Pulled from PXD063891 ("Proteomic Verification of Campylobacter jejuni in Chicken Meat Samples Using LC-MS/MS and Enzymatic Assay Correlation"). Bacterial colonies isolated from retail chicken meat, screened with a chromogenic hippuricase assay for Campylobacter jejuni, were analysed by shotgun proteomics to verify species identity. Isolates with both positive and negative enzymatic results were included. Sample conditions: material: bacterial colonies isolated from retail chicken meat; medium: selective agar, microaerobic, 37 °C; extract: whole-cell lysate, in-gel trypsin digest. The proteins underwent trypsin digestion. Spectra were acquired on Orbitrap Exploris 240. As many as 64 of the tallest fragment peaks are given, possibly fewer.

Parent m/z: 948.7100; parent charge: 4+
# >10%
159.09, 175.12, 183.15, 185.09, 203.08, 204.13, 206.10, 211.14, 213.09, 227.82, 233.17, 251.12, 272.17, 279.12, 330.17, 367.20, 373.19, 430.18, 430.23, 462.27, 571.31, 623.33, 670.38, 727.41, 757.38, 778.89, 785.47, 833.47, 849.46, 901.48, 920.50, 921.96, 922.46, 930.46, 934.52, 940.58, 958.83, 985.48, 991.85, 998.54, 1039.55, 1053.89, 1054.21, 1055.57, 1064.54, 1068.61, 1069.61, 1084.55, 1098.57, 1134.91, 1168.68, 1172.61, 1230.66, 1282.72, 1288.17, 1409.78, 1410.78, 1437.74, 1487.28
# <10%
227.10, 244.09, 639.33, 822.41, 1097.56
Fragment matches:
mz,ion
833.47,y7
1064.54,b9
901.48,b8
175.12,y1
623.33,y5
462.27,b4
934.52,y8
Peptide: KGIYPNLDYPSGPAYHLM(ox)GFDTEQFTPIFVMAR
Conf.: 0.55
Lower-ranked matches: something unlisted (prob. 0.45)
Neutral mass: 3790.811 Da